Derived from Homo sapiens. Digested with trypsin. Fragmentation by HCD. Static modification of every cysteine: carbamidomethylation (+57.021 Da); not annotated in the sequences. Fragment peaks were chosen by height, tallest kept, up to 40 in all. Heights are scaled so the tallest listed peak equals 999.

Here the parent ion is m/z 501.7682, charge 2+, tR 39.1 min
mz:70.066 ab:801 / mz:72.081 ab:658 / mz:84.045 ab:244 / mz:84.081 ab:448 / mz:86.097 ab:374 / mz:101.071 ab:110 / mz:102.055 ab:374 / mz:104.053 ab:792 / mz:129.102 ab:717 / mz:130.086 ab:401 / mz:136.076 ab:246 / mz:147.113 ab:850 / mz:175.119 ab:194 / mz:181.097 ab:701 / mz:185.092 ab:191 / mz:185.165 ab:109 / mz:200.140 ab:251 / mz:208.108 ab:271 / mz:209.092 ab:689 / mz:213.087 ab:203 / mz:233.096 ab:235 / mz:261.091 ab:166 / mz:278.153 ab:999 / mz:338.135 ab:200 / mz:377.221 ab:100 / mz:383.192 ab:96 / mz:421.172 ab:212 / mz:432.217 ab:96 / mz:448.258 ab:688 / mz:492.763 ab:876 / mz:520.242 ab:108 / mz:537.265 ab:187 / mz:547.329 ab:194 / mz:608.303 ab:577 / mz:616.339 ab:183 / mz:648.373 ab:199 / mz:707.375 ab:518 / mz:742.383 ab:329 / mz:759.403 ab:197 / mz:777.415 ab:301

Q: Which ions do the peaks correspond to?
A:
147.113  y(1) +K
278.153  y(2) +M
377.221  y(3) +V
448.258  y(4) +A
547.329  y(5) +V
648.373  y(6) +T
777.415  y(7) +E
129.102  y(1)-H2O
130.086  y(1)-NH3
759.403  y(7)-H2O
208.108  b(2)-H2O
209.092  b(2)-NH3
338.135  b(3)-NH3
537.265  b(5)-H2O
608.303  b(6)-H2O
707.375  b(7)-H2O
101.071  a(1)
492.763  precursor-H2O^2+
70.066  immonium P
72.081  immonium V
84.045  immonium E-H2O
84.081  immonium K-NH3
102.055  immonium E
104.053  immonium M

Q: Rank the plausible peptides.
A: QPETVAVMK
Confidence in the match: firm, 99%

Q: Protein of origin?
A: Carboxypeptidase M (CPM, P14384), residues 168 to 176.

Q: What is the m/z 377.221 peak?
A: That's y(3) at m/z 377.221, in other words the last 3 residues (VMK), charge 1+.

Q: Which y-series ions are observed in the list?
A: y1, y2, y3, y4, y5, y6 and y7.